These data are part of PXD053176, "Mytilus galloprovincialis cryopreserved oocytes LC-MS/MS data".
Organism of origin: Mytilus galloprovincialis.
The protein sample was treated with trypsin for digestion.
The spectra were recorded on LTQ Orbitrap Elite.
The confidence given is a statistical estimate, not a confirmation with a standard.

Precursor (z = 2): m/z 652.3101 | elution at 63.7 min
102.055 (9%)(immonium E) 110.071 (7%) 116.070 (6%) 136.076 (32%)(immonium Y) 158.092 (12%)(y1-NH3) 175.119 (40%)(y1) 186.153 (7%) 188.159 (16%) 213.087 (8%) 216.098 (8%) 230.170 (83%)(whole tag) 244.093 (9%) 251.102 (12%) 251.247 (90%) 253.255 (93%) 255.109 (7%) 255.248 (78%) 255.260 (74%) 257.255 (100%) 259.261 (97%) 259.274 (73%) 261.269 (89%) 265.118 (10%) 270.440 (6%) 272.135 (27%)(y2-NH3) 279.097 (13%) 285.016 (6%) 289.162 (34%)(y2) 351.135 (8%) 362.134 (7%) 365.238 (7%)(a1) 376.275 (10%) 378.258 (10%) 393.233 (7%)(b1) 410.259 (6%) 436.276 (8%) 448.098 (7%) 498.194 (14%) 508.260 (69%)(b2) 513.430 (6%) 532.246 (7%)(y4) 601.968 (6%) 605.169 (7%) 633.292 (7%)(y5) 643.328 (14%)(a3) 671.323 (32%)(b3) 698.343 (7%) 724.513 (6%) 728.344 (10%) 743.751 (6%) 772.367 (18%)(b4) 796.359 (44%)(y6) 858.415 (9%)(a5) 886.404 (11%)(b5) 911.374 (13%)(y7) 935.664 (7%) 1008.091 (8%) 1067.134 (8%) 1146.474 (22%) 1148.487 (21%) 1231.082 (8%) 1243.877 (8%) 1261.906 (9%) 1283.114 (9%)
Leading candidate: (tmt)-YDYTNENR (prob. 0.99)
Molecular formula: C53[13C]4H83N14[15N]O20 | Mass error: +1.0 ppm | Explained intensity: 32% | Backbone bonds with an ion: 7 of 7 | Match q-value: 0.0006 | Source protein: Furin (MGAL_10B090689, A0A8B6C6R3) | Protein positions: 55-62 | Organism: Mytilus galloprovincialis